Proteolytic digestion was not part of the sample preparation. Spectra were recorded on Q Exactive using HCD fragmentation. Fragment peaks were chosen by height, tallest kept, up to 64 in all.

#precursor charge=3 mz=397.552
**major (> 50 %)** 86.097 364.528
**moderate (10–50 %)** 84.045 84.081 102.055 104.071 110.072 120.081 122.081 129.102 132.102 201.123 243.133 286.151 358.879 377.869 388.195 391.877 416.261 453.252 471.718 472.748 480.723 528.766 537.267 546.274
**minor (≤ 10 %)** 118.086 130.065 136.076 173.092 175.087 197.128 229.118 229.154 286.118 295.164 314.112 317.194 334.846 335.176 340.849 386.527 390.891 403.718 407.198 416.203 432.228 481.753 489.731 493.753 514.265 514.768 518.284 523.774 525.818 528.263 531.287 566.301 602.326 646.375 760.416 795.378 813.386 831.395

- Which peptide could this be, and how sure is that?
  REFRADARAV - 0.99

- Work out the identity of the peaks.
  imm(E-H2O) 84.045; imm(E) 102.055; y1 118.086; imm(F) 120.081; b2 286.151; b4^2 295.164; b6^2 388.195; precursor-NH3^3 391.877; y4 416.261; y8^2 453.252; y5-NH3 514.265; b9-NH3^2 528.766; y5 531.287; y6 602.326

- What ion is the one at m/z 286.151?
  m/z 286.151 = b2; the first 2 residues (RE), charge 1+.

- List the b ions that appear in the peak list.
  b2, b4 and b6.

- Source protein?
  Ubiquitin-associated domain-containing protein 1 (UBAC1, Q9BSL1), residues 285 to 294.